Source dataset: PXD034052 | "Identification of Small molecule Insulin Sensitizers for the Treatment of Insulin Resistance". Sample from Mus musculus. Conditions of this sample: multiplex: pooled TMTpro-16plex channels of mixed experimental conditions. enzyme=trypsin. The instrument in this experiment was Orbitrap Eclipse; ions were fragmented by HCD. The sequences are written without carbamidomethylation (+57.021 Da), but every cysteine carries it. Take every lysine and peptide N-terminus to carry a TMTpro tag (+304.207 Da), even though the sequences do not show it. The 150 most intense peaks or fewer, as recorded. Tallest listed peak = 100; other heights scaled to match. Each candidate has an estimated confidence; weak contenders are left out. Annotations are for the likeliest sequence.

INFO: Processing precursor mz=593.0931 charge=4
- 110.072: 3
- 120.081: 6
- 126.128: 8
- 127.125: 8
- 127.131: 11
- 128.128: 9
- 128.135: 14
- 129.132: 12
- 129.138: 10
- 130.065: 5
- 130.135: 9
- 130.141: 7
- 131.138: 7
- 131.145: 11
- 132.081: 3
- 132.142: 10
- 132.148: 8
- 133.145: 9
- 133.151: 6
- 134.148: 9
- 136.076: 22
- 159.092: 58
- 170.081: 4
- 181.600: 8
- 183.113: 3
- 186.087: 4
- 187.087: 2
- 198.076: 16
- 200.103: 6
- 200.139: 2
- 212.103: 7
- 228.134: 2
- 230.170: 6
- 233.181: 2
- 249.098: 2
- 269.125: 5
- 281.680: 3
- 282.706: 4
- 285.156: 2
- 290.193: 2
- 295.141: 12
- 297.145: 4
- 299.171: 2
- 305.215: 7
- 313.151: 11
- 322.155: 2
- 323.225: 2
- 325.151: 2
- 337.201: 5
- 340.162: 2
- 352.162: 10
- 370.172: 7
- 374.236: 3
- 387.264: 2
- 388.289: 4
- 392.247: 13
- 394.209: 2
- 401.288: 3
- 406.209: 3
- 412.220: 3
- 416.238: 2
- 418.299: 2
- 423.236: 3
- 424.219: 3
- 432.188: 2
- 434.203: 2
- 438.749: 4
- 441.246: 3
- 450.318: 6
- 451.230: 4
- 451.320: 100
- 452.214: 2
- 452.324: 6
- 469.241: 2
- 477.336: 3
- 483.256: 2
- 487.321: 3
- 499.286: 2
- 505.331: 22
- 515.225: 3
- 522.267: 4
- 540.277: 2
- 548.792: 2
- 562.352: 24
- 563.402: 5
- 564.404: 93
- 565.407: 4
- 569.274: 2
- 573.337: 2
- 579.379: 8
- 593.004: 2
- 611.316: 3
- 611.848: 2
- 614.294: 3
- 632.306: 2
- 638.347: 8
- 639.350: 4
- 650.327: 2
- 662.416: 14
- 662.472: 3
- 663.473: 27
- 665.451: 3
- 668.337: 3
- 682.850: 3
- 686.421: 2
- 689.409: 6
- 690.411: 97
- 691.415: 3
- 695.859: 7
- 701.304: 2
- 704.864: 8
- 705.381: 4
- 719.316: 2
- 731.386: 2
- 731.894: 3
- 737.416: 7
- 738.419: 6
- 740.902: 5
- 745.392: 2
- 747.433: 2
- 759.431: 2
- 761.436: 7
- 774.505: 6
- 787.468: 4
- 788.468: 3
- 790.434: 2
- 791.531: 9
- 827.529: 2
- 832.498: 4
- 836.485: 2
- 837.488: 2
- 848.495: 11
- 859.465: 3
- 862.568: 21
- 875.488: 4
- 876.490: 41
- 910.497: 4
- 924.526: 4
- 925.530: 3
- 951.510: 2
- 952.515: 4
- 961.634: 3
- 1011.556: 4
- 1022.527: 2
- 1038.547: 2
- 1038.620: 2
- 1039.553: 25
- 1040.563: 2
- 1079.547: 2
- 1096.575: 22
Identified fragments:
  451.320 y1 +K
  564.404 y2 +L
  282.706 y2^2+
  663.473 y3 +V
  791.531 y4 +Q
  862.568 y5 +A
  961.634 y6 +V
  747.433 y11^2+
  392.247 b1 +S
  505.331 b2 +I
  562.352 b3 +G
  690.411 b4 +Q
  876.490 b5 +W
  1039.553 b6 +Y
  1096.575 b7 +G
  774.505 y4-17
  487.321 b2-18
  859.465 b5-17
  1022.527 b6-17
  1079.547 b7-17
  477.336 a2
  662.416 a4
  848.495 a5
  1011.556 a6
  186.087 internal GQ
  200.103 internal AQ
  200.139 internal QV-28
  212.103 internal PN
  228.134 internal QV
  269.125 internal GPN
  295.141 internal PNT-18
  299.171 internal IGQ
  313.151 internal PNT
  370.172 internal GPNT
  412.220 internal PNTV
  432.188 internal YGPN
  483.256 internal PNTVA
  611.316 internal PNTVAQ
  136.076 imm Y
  159.092 imm W
  305.215 tag ion
  126.128 reporter
  127.125 reporter
  127.131 reporter
  128.128 reporter
  128.135 reporter
  129.132 reporter
  129.138 reporter
  130.135 reporter
  130.141 reporter
  131.138 reporter
  131.145 reporter
  132.142 reporter
  132.148 reporter
  133.145 reporter
  133.151 reporter
  134.148 reporter
  452.324 y1 13C
  565.407 y2 13C
  691.415 b4 13C
  1040.563 b6 13C
Likeliest peptide: SIGQWYGPNTVAQVLK
Estimated probability: 99%
Mods: only the fixed ones; Elemental formula: C97[13C]14H175N23[15N]4O29; Theoretical neutral mass: 2368.3400 Da; Error: +1.4 ppm; Intensity explained: 73%; Bond coverage: 13 of 15; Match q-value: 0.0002; Protein match: Cysteine protease ATG4B (Atg4b, Q8BGE6); Taxon: Mus musculus; Precursor neutral mass: 2368.343 Da; Order taken from the database: P8-T10